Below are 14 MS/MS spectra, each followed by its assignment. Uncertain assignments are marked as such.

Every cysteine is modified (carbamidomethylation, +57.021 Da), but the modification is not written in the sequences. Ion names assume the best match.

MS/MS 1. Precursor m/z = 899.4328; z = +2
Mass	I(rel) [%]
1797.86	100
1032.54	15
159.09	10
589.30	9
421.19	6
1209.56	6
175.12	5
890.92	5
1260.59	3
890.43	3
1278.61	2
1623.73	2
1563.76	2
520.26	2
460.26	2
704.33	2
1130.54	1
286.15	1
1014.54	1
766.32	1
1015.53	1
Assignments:
  175.12 y1
  460.26 y3
  589.30 y4
  704.33 y5
  1032.54 y8
  1278.61 y10
  1563.76 y12
  421.19 b3
  520.26 b4
  766.32 b6
  1209.56 b10
  1623.73 b13
  286.15 y2-H2O
  1014.54 y8-H2O
  1015.53 y8-NH3
  1130.54 y9-NH3
  1260.59 y10-H2O
  890.43 precursor-H2O 2+
  890.92 precursor-NH3 2+
  1797.86 precursor
  159.09 imm(W)
Rank 1: YAWVMDSIKDERER (very high, 99%)
Cleavages seen: 8 of 13
Species: Nitrososphaera viennensis
Neutral mass: 1796.851 Da

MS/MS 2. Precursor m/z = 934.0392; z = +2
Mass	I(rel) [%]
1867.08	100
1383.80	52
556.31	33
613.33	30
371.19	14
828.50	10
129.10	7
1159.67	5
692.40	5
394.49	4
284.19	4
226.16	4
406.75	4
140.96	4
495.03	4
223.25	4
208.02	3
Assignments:
  556.31 y6
  613.33 y7
  1383.80 y14
  692.40 y14 2+
  284.19 b3
  129.10 y1-H2O
  1867.08 precursor
  226.16 internal PK
  371.19 internal GIEA
Rank 1: LGIEAPKGVLLYGPPGTGK (low, 60%)
Neutral mass: 1866.064 Da

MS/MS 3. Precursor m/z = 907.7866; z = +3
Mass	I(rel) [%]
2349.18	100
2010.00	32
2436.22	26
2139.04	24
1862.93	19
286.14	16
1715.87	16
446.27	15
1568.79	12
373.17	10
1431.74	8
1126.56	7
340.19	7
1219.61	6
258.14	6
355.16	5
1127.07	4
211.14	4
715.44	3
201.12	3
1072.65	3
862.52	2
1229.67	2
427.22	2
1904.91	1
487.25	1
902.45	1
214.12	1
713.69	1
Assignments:
  446.27 y4
  1229.67 y12
  1431.74 y14
  1568.79 y15
  1715.87 y16
  1862.93 y17
  2010.00 y18
  2139.04 y19
  1126.56 y20 2+
  2349.18 y21
  2436.22 y22
  286.14 b3
  373.17 b4
  355.16 b4-H2O
  258.14 a3
  201.12 internal LS
  211.14 internal PL
  340.19 internal PLE
  427.22 internal SPLE
  487.25 internal PLEF
Rank 1: DGLSPLEFFFHAMGGREGLVDTAVR (high, 90%)
Cleavages seen: 11 of 24
Species: Nitrososphaera viennensis
Neutral mass: 2720.338 Da

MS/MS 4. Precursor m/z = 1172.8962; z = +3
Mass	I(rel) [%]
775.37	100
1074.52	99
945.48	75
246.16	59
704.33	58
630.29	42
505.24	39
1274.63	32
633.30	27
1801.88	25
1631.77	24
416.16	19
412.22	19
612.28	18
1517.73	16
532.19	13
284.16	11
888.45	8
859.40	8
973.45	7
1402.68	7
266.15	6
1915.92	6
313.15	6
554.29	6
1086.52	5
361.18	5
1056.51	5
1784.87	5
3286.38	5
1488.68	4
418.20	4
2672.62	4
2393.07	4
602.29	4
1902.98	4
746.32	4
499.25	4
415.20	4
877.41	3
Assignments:
  246.16 y2
  361.18 y3
  418.20 y4
  505.24 y5
  633.30 y6
  704.33 y7
  775.37 y8
  888.45 y9
  945.48 y10
  1074.52 y11
  1274.63 y13
  1402.68 y14
  1517.73 y15
  1631.77 y16
  1801.88 y18
  313.15 b4
  412.22 b5
  499.25 b6
  630.29 b7
  1488.68 b15
  1056.51 y11-H2O
  612.28 b7-H2O
  602.29 a7
  266.15 internal PVS-H2O
  284.16 internal PVS
  415.20 internal PVSM
  532.19 internal PGMMD
Rank 1: SGAPVSMPGMMDTILNLGLNDQTVEGLAAQSGDAR (very high, 99%)
Cleavages seen: 20 of 34
Species: Nitrososphaera viennensis
Neutral mass: 3515.667 Da

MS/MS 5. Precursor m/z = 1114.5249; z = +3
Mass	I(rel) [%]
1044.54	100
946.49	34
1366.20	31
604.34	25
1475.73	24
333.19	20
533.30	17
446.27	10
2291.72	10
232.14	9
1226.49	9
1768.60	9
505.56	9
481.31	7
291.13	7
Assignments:
  232.14 y2
  333.19 y3
  446.27 y4
  533.30 y5
  604.34 y6
  946.49 y9
  1475.73 y14
  1044.54 y20 2+
Rank 1: SSSSSSSSSASQPSPPAVTFSDDLVDNLASITGR (low, 60%)
Neutral mass: 3340.553 Da

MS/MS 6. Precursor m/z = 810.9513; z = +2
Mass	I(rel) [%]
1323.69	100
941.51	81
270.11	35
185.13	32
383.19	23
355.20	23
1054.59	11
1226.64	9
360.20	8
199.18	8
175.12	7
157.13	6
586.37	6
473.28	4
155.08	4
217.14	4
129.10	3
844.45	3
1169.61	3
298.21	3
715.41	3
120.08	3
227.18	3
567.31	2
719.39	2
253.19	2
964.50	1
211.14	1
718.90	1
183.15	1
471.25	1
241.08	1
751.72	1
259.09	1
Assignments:
  175.12 y1
  360.20 y3
  473.28 y4
  586.37 y5
  715.41 y6
  844.45 y7
  941.51 y8
  471.25 y8 2+
  1054.59 y9
  1169.61 y10
  1226.64 y11
  1323.69 y12
  185.13 b2
  298.21 b3
  567.31 b6
  157.13 a2
  155.08 internal PG
  183.15 internal IP-CO
  199.18 internal LI-CO
  211.14 internal IP
  227.18 internal LI
  241.08 internal EE-H2O
  259.09 internal EE
  270.11 internal PGD
  383.19 internal IPGD
Rank 1: IAIPGDLPEELIGQR (very high, 99%)
Cleavages seen: 12 of 14
Species: Nitrososphaera viennensis
Neutral mass: 1619.888 Da

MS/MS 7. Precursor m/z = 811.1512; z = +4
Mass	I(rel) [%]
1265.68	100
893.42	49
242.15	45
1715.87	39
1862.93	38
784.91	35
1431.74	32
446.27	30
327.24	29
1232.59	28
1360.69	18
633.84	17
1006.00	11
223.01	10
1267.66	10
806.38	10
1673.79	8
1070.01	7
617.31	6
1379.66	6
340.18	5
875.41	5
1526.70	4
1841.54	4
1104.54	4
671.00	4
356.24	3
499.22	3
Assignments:
  446.27 y4
  1360.69 y13
  1431.74 y14
  784.91 y15 2+
  1715.87 y16
  1862.93 y17
  1070.01 y19 2+
  806.38 b7
  893.42 b8
  1232.59 b11
  1379.66 b12
  1526.70 b13
  1673.79 b14
  875.41 b8-H2O
  340.18 internal PLE
Rank 1: SNYRDGLSPLEFFFHAMGGREGLVDTAVR (high, 90%)
Cleavages seen: 10 of 28
Species: Nitrososphaera viennensis
Neutral mass: 3240.576 Da

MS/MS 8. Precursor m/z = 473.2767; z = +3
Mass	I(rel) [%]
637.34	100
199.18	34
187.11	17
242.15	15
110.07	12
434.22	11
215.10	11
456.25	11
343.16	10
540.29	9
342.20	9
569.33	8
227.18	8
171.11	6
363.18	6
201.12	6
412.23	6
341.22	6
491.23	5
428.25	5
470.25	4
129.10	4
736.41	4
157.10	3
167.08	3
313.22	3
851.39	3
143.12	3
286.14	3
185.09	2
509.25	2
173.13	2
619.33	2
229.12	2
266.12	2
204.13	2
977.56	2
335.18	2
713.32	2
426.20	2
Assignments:
  204.13 y2
  412.23 y4
  540.29 y6
  637.34 y7
  736.41 y8
  977.56 y11
  227.18 b2
  342.20 b3
  569.33 b6
  129.10 y1-H2O
  187.11 y2-NH3
  199.18 a2
  143.12 internal VA-CO
  171.11 internal VA
  201.12 internal ID-CO
  215.10 internal DV
  229.12 internal ID
  242.15 internal AGL
  266.12 internal GAH
  286.14 internal DVA
  341.22 internal VAGL
  343.16 internal DVAG
  363.18 internal PGAH
  434.22 internal PGAHA
  110.07 imm(H)
Rank 1: LIDVAGLVPGAHAGK (very high, 99%)
Cleavages seen: 9 of 14
Species: Nitrososphaera viennensis
Neutral mass: 1416.808 Da

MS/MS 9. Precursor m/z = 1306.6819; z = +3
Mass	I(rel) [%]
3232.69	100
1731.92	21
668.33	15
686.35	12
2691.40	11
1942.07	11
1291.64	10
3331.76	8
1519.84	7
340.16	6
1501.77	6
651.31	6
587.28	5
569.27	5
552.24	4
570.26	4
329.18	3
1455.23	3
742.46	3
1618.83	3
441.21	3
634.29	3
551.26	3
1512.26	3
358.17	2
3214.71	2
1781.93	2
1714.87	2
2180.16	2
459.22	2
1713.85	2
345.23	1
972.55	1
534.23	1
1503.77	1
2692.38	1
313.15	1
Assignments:
  345.23 y3
  742.46 y7
  972.55 y9
  1519.84 y14
  1731.92 y16
  1942.07 y18
  2180.16 y20
  2691.40 y25
  1455.23 y27 2+
  3232.69 y30
  3331.76 y31
  358.17 b4
  459.22 b5
  587.28 b6
  686.35 b7
  3214.71 y30-H2O
  340.16 b4-H2O
  441.21 b5-H2O
  569.27 b6-H2O
  570.26 b6-NH3
  668.33 b7-H2O
  329.18 internal VTQ
Rank 1: NGSVTQVPILSMPADDITHPIPDLTGYITEGQIVLGR (high, 90%)
Cleavages seen: 13 of 36
Species: Nitrososphaera viennensis
Neutral mass: 3917.024 Da

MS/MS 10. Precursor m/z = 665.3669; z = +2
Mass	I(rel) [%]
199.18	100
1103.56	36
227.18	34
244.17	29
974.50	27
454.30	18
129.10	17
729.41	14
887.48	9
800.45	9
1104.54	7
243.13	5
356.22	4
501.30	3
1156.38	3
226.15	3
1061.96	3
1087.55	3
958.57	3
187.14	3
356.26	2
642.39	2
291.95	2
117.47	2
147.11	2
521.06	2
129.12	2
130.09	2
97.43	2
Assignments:
  147.11 y1
  244.17 y2
  454.30 y4
  729.41 y7
  800.45 y8
  887.48 y9
  974.50 y10
  1103.56 y11
  227.18 b2
  356.22 b3
  129.10 y1-H2O
  130.09 y1-NH3
  226.15 y2-H2O
  199.18 a2
  243.13 internal IE
Rank 1: LIESSASSTPLPK (very high, 99%)
Cleavages seen: 8 of 12
Species: Nitrososphaera viennensis
Neutral mass: 1328.719 Da

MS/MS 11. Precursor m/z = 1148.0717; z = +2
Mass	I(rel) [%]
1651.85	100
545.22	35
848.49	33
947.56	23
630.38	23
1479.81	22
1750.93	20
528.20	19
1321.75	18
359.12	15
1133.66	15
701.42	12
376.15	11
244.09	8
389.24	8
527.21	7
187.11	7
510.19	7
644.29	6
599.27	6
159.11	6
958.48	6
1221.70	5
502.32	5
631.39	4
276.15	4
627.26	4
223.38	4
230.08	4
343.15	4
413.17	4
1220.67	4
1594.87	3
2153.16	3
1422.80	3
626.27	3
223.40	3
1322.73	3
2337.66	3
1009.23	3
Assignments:
  276.15 y2
  389.24 y3
  502.32 y4
  630.38 y6
  701.42 y7
  848.49 y8
  947.56 y9
  1133.66 y11
  1220.67 y12
  1321.75 y13
  1422.80 y14
  1479.81 y15
  1651.85 y17
  1750.93 y18
  187.11 b2
  545.22 b5
  644.29 b6
  527.21 b5-H2O
  528.20 b5-NH3
  626.27 b6-H2O
  627.26 b6-NH3
  159.11 a2
  230.08 internal DN
  244.09 internal NE
  359.12 internal DNE
Rank 1: SVDNEVGDGTTSSVVFAGALLEK (very high, 99%)
Cleavages seen: 15 of 22
Species: Nitrososphaera viennensis
Neutral mass: 2294.129 Da

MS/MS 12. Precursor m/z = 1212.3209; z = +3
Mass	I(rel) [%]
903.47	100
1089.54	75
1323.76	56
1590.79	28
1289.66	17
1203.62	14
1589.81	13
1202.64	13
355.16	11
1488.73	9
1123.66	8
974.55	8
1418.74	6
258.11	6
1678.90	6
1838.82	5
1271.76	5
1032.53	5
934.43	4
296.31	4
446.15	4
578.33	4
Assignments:
  903.47 y8
  1032.53 y9
  1089.54 y10
  1202.64 y11
  1289.66 y12
  1488.73 y14
  1589.81 y15
  1323.76 b12
  258.11 internal GEA
  355.16 internal AEPG
Rank 1: KVLDLVDRALAEPGEAIGVVTAQSIGEPGTQMTLR (low, 60%)
Neutral mass: 3633.941 Da

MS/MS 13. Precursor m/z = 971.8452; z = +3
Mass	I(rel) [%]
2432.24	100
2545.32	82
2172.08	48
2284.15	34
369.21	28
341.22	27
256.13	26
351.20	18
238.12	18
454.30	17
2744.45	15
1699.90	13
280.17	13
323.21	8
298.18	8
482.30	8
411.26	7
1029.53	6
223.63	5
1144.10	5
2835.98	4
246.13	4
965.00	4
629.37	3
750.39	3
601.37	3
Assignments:
  750.39 y13 2+
  1699.90 y15
  2172.08 y19
  2432.24 y21
  2545.32 y22
  256.13 b3
  369.21 b4
  482.30 b5
  629.37 b6
  238.12 b3-H2O
  351.20 b4-H2O
  341.22 a4
  454.30 a5
  601.37 a6
  280.17 internal PSI-H2O
  298.18 internal PSI
  411.26 internal PSII
Rank 1: APSIIFIDEIDSIAPKREEVTGEVER (high, 90%)
Cleavages seen: 7 of 25
Species: Nitrososphaera viennensis
Neutral mass: 2912.514 Da

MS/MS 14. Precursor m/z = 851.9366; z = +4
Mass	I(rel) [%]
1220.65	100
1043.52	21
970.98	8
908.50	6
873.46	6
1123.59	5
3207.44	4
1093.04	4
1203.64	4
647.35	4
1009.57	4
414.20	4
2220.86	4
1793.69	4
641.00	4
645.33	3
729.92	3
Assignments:
  908.50 y8
  1009.57 y9
  1123.59 y10
  1220.65 y11
  1043.52 b9
  1093.04 b19 2+
  1203.64 y11-NH3
  414.20 internal PNTT
Rank 1: VEREGVEMIHLDVMDGKFVPNTTFLADTIK (low, 60%)
Neutral mass: 3403.717 Da

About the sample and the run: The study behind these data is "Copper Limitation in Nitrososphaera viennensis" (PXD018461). Material from Nitrososphaera viennensis EN76 was analysed. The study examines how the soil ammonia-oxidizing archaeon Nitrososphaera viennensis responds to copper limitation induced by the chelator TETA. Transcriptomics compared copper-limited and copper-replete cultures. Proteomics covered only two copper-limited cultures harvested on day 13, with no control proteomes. Proteins were proteolysed with trypsin. These spectra were measured on Q Exactive Plus. Multiply charged fragments may be listed at their singly charged m/z, since the data were charge-deconvoluted.